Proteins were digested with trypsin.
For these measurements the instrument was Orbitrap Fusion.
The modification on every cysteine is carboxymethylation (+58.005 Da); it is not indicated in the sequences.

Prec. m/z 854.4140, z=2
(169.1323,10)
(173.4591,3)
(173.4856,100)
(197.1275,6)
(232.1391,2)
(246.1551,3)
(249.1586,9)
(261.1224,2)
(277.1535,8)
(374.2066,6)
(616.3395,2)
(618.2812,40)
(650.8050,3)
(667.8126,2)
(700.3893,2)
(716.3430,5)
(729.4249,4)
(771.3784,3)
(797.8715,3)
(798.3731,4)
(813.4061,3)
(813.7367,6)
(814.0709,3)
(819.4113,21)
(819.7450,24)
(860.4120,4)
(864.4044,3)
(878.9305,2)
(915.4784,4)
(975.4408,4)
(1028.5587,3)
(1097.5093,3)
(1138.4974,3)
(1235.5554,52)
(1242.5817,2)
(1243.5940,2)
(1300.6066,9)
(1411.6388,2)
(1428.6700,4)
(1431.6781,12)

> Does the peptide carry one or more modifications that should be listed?
No, none to report.

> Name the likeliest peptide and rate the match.
IYPVPYDQEELEGR (prob. 0.99)

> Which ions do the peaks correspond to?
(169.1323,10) n/a
(173.4591,3) n/a
(173.4856,100) n/a
(197.1275,6) n/a
(232.1391,2) y2+
(246.1551,3) n/a
(249.1586,9) a2+
(261.1224,2) n/a
(277.1535,8) b2+
(374.2066,6) b3+
(616.3395,2) n/a
(618.2812,40) y10++
(650.8050,3) n/a
(667.8126,2) y11++
(700.3893,2) n/a
(716.3430,5) y12++
(729.4249,4) n/a
(771.3784,3) n/a
(797.8715,3) y13++
(798.3731,4) y13++ iso1
(813.4061,3) n/a
(813.7367,6) n/a
(814.0709,3) n/a
(819.4113,21) n/a
(819.7450,24) n/a
(860.4120,4) y7+
(864.4044,3) n/a
(878.9305,2) n/a
(915.4784,4) n/a
(975.4408,4) y8+
(1028.5587,3) n/a
(1097.5093,3) n/a
(1138.4974,3) y9+
(1235.5554,52) y10+
(1242.5817,2) n/a
(1243.5940,2) n/a
(1300.6066,9) n/a
(1411.6388,2) n/a
(1428.6700,4) n/a
(1431.6781,12) y12+

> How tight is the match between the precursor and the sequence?
That is an error of -1.0 ppm, since the calculated m/z is 854.4149.

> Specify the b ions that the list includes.
b2 and b3.